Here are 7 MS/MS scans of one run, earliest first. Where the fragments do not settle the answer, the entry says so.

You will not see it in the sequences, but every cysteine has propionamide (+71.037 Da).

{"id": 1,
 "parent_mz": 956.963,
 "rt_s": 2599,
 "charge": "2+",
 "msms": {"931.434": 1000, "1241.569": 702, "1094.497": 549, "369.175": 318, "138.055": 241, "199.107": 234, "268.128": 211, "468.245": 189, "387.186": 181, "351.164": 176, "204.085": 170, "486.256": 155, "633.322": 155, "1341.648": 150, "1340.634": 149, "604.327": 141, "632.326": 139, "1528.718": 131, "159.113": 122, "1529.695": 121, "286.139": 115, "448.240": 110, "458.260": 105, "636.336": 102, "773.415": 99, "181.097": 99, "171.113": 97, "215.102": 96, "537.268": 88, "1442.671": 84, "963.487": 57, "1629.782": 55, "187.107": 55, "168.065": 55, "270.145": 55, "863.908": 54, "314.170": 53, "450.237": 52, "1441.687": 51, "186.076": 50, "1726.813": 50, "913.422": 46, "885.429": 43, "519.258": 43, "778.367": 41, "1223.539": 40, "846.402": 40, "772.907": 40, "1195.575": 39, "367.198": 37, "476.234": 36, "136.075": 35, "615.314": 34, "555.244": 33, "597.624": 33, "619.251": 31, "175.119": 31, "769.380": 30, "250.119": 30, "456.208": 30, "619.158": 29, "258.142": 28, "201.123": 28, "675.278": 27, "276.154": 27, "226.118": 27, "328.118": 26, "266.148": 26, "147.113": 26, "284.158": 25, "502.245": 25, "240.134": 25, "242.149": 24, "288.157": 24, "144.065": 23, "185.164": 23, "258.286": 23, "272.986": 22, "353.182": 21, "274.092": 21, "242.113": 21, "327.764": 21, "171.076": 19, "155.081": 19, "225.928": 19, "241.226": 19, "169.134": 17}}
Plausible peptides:
1. SVPTSTVFYPS(fo)DGVATEK, probability 65%
2. SVPTSTVFYPSDGVAT(fo)EK, probability 15%
The fragments leave the site open.
Protein match: Transketolase (TKT, P29401)
Identified fragments (first sequence): y1+ 147.11, y2+ 276.15, y4+ 448.24, y6+ 604.33, y9+ 931.43, y10+ 1094.50, y11+ 1241.57, y12+ 1340.63, y13+ 1441.69, y14+ 1528.72, y15+ 1629.78, y16+ 1726.81, y16++ 863.91, b2+ 187.11, b3+ 284.16, y2-H2O+ 258.14, y9-H2O+ 913.42, y11-H2O+ 1223.54, b3-H2O+ 266.15, b4-H2O+ 367.20, a2+ 159.11, internal-VA 171.11, internal-PT-H2O 181.10, internal-PT 199.11, internal-TV 201.12, internal-PTS-H2O 268.13, internal-STV-H2O 270.15, internal-PTS 286.14, internal-STV 288.16, internal-PTST 387.19, internal-PTSTV 486.26, internal-PS(fo)DGVA 555.24, internal-PTSTVF 633.32, imm(Y) 136.08, y12+ isotope 1341.65

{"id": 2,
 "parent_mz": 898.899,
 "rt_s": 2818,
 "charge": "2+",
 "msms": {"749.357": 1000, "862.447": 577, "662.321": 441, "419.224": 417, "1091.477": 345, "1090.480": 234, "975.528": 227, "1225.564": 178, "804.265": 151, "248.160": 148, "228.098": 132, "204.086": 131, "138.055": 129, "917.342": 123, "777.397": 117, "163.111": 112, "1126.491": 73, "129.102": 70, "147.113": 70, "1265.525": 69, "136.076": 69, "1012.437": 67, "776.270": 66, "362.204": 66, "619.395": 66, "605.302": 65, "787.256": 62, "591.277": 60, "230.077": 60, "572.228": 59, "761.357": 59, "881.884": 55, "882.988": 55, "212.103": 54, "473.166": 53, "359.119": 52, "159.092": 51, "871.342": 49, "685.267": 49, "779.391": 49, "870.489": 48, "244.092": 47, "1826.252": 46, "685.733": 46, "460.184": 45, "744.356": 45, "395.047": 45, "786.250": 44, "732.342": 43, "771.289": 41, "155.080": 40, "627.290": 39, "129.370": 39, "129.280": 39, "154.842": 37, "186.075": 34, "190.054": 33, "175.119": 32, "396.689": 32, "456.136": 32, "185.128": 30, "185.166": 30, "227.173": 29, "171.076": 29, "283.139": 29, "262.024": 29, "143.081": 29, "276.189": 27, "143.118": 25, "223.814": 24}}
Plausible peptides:
1. DNENVVNEYS(fo)SELEK, probability 35%
Identified fragments: y1+ 147.11, y5+ 605.30, y8+ 1012.44, y9+ 1126.49, y10+ 1225.56, b2+ 230.08, b3+ 359.12, b4+ 473.17, b5+ 572.23, y1-H2O+ 129.10, b4-NH3+ 456.14, imm(Y) 136.08

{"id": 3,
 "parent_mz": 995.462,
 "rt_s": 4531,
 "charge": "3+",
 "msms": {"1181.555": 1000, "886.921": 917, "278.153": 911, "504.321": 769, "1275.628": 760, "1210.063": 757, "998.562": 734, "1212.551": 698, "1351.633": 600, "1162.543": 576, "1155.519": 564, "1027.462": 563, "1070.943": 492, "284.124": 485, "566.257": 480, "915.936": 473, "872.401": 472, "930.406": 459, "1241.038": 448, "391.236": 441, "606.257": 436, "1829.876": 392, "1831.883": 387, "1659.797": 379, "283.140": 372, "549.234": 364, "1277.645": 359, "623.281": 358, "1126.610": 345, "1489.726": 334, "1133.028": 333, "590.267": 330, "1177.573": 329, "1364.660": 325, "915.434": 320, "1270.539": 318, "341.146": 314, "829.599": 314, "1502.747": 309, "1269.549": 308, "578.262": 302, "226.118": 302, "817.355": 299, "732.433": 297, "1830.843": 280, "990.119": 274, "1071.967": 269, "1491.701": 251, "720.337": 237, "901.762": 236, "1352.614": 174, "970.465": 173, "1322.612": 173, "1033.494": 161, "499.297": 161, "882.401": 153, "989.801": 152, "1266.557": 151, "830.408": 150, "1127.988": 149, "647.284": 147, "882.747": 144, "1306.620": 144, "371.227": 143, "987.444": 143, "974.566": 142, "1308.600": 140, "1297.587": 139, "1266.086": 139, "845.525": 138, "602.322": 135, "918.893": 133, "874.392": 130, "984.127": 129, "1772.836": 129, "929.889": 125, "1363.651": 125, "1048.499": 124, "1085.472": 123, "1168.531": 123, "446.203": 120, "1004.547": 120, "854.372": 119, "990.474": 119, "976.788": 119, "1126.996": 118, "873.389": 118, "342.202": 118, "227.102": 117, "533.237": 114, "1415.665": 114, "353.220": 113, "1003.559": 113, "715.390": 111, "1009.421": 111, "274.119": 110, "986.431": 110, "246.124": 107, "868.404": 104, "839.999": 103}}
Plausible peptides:
1. GPEGPQGPP(ox)GHQGP(ox)P(ox)GPDECEILDIIMK, probability 65%
2. PGEGPQGPP(ox)GHQGP(ox)P(ox)GPDECEILDIIMK, probability 5%
The order of two neighbouring residues is in doubt.
Identified fragments (first sequence): y2+ 278.15, y3+ 391.24, y4+ 504.32, y6+ 732.43, y7+ 845.53, y8+ 974.57, y10+ 1277.65, y12+ 1489.73, y14+ 1659.80, y14++ 830.41, y15+ 1772.84, y15++ 886.92, y16+ 1829.88, y16++ 915.43, y20++ 1133.03, y21++ 1181.56, y22++ 1210.06, y24++ 1322.61, y26++ 1415.67, b3+ 284.12, b4+ 341.15, b6+ 566.26, b7+ 623.28, b8+ 720.34, b11+ 1027.46, b12+ 1155.52, b12++ 578.26, b13+ 1212.55, b18++ 854.37, b19++ 918.89, b22++ 1127.00, b24++ 1241.04, b25++ 1297.59, y5-NH3+ 602.32, y17-H2O++ 970.47, b6-NH3+ 549.23, b7-NH3+ 606.26, b10-H2O+ 872.40, prec-NH3+++ 989.80, internal-PQ 226.12, internal-PE 227.10, internal-GPQ 283.14, internal-ILD 342.20, internal-PP(ox)GHQG 590.27, y16++ isotope 915.94

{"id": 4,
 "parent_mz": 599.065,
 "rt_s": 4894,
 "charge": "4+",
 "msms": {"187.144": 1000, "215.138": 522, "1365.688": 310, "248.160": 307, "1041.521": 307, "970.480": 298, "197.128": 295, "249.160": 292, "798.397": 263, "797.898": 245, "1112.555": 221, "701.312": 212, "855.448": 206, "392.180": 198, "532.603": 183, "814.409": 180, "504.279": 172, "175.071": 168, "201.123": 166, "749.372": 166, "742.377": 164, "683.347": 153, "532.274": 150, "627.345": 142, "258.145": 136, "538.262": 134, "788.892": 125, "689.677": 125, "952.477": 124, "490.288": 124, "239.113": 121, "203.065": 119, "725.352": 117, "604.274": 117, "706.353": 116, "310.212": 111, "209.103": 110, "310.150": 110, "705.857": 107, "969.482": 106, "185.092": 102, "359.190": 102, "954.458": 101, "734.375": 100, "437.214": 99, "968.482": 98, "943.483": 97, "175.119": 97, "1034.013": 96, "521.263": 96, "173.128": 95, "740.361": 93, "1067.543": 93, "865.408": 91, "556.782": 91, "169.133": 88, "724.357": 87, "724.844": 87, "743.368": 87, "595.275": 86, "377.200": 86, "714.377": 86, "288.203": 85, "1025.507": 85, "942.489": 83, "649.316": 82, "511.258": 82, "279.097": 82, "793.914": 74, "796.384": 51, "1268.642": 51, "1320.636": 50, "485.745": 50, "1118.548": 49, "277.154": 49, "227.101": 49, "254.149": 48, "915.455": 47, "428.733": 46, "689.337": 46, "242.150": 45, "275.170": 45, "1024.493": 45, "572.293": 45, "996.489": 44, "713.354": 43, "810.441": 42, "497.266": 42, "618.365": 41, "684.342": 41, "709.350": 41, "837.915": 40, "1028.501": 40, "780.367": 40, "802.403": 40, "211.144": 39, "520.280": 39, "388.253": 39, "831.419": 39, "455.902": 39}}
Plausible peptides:
1. LTLYDIAHTPGVAADLS(fo)HIETK, probability 90%
Molecular formula: C107H169N27O35
Explained intensity: 53%
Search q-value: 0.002
Protein match: Malate dehydrogenase, mitochondrial (MDH2, P40926)
Identified fragments: y2+ 248.16, y3+ 377.20, y4+ 490.29, y5+ 627.35, y6+ 742.38, y7+ 855.45, y8+ 970.48, y8++ 485.75, y9+ 1041.52, y9++ 521.26, y10+ 1112.56, y10++ 556.78, y12+ 1268.64, y13+ 1365.69, y13++ 683.35, y13+++ 455.90, y15++ 802.40, y16++ 837.92, y19+++ 689.34, b2+ 215.14, b18++ 952.48, y3-H2O+ 359.19, y6-H2O+ 724.36, y6-NH3+ 725.35, y9-NH3+ 1024.49, b2-H2O+ 197.13, b3-H2O+ 310.21, b18-H2O++ 943.48, a2+ 187.14, internal-AH 209.10, internal-HT 239.11, internal-VAA 242.15, internal-LY-CO 249.16, internal-PGV 254.15, internal-LY 277.15, internal-YD 279.10, internal-AHT 310.15, internal-LYD 392.18, internal-DIAH 437.21

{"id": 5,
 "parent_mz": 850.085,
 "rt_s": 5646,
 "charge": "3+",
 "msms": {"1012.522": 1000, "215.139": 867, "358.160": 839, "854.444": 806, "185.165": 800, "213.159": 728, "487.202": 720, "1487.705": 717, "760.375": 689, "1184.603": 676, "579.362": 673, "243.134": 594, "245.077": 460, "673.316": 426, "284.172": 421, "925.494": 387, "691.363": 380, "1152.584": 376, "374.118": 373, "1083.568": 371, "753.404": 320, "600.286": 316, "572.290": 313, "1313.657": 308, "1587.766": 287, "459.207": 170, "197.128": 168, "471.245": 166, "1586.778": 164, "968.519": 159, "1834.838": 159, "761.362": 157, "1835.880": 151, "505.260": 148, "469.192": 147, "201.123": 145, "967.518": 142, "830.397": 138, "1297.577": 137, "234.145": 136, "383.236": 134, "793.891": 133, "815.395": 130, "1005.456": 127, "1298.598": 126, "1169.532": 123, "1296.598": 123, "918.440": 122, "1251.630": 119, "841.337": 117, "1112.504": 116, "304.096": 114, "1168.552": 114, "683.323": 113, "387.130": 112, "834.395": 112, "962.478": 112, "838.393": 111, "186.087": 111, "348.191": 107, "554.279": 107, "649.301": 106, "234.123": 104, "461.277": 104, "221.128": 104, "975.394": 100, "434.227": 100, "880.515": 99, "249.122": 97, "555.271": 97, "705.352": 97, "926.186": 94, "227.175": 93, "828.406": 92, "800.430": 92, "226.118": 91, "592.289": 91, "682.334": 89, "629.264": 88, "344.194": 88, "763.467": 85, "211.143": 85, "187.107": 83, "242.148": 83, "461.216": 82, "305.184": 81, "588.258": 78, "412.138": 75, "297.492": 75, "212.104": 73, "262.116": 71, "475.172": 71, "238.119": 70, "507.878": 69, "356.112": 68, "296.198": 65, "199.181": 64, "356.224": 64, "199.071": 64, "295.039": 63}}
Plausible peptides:
1. IEDELITFVCETASATCPVVHK selected as M+1, probability 99%
Molecular formula: C111H179N27O37S2
Explained intensity: 55%
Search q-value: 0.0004
Protein match: Collagen alpha-1(XIV) chain (COL14A1, Q05707)
Identified fragments: y2+ 284.17, y3+ 383.24, y5+ 579.36, y6+ 753.40, y7+ 854.44, y8+ 925.49, y9+ 1012.52, y10+ 1083.57, y11+ 1184.60, y12+ 1313.66, y13+ 1487.71, y14+ 1586.78, y14++ 793.89, b2+ 243.13, b3+ 358.16, b4+ 487.20, b5+ 600.29, b4-H2O+ 469.19, a2+ 215.14, a4+ 459.21, a5+ 572.29, internal-PV 197.13, internal-LI-CO 199.18, internal-TF-CO 221.13, internal-LI 227.18, internal-ED 245.08, internal-TF 249.12, internal-PVV 296.20, internal-CE 304.10, internal-TFV 348.19, internal-EDE 374.12, internal-ITFV 461.28, internal-DELI 471.25

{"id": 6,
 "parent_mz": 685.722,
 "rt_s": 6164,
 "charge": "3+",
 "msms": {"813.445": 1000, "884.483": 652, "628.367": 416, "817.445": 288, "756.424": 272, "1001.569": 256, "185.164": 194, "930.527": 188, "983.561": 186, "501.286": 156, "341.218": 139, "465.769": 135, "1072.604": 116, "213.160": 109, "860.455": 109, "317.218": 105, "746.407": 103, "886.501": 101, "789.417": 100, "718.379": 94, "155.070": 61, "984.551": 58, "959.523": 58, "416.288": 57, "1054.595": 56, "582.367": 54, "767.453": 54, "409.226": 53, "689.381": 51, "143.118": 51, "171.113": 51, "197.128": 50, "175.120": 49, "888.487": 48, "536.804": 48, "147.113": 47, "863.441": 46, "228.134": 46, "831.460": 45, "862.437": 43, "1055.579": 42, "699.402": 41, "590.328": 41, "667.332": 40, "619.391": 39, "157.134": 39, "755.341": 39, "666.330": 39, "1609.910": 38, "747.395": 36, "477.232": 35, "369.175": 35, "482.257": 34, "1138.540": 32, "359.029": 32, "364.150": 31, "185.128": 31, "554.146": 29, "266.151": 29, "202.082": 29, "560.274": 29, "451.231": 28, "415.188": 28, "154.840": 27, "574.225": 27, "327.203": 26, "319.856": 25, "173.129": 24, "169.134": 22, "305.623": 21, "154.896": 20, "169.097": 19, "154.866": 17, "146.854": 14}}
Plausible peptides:
1. LVQIEYALAAVAGGAPS(fo)VGIK, probability 90%
Molecular formula: C94H155N23O28
Explained intensity: 66%
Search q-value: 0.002
Protein match: Proteasome subunit alpha type-2 (PSMA2, P25787)
Identified fragments: y1+ 147.11, y3+ 317.22, y4+ 416.29, y6+ 628.37, y7+ 699.40, y8+ 756.42, y9+ 813.45, y10+ 884.48, y12+ 1054.60, b2+ 213.16, b3+ 341.22, b6+ 746.41, b7+ 817.45, b8+ 930.53, b9+ 1001.57, b10+ 1072.60, b10-NH3+ 1055.58, a2+ 185.16, internal-AV-CO 143.12, internal-AL-CO 157.13, internal-AP 169.10, internal-AV 171.11, internal-AL 185.13, internal-VQ 228.13, internal-ALAA 327.20, internal-EYA 364.15, internal-PS(fo)VG 369.18, internal-IEYA 477.23, internal-PS(fo)VGI 482.26

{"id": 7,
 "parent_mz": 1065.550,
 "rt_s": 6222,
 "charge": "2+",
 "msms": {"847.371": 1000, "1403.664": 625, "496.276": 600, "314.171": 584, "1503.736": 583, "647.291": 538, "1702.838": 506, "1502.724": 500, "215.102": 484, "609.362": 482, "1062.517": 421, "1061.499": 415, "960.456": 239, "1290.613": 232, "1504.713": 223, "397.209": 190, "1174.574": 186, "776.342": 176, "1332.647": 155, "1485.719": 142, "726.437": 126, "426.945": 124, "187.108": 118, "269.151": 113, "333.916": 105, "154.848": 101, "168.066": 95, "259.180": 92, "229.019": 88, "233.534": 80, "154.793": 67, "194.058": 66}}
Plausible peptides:
1. DVVLSIVNDLTIAESNCPR selected as M+1, probability 99%
Molecular formula: C90H153N25O32S
Explained intensity: 72%
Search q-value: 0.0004
Protein match: Collagen alpha-3(VI) chain (COL6A3, P12111)
Identified fragments: y5+ 647.29, y7+ 847.37, y8+ 960.46, y9+ 1061.50, y12+ 1403.66, y13+ 1502.72, y15+ 1702.84, b2+ 215.10, b3+ 314.17, b7+ 726.44, b5-H2O+ 496.28, b6-H2O+ 609.36, a2+ 187.11, y13+ isotope 1503.74

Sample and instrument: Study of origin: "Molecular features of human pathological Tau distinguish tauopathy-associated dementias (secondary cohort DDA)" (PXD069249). The sample was prepared from Homo sapiens. Pathological Tau was isolated from post-mortem brain tissue of people with different tauopathies to find disease-specific molecular features. This subset compares progressive supranuclear palsy, corticobasal degeneration and Pick's disease in one brain region (Brodmann area 39). Experimental condition: material: brain tissue, Brodmann area 39; extract: sarkosyl-insoluble fraction; clinical group: progressive supranuclear palsy. The proteins were cleaved with trypsin. MS/MS on Q Exactive HF, fragmentation by HCD.